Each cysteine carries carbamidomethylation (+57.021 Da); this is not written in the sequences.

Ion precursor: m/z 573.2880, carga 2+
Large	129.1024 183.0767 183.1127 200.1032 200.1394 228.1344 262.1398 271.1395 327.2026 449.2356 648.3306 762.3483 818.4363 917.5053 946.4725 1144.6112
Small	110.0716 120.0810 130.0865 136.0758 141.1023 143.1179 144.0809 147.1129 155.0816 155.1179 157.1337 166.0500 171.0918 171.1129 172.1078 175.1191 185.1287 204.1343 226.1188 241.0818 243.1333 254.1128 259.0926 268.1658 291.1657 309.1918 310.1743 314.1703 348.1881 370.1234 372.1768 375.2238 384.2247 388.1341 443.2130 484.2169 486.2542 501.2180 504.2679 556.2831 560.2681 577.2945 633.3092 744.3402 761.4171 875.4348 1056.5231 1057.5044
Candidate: AQAIEEELDK, 99%
Modifications: none; Elemental formula: C48H80N12O20; Cleavages seen: 8 of 9; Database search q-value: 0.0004; Order not shown by the fragments: A1-Q2
Assigned peaks: 147.1129: y1, 262.1398: y2, 375.2238: y3, 504.2679: y4, 633.3092: y5, 762.3483: y6, 875.4348: y7, 946.4725: y8, 200.1032: b2, 271.1395: b3, 384.2247: b4, 129.1024: y1-18, 130.0865: y1-17, 486.2542: y4-18, 744.3402: y6-18, 1056.5231: y9-18, 1057.5044: y9-17, 183.0767: b2-17, 254.1128: b3-17, 172.1078: a2, 314.1703: int AIE, 370.1234: int EEE-18, 372.1768: int IEE, 388.1341: int EEE, 443.2130: int AIEE, 501.2180: int IEEE

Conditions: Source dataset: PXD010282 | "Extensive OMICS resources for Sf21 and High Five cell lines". The study covers Spodoptera frugiperda and Trichoplusia ni. Protein cleavage by trypsin. Note that fragments of known charge are reported as if singly charged.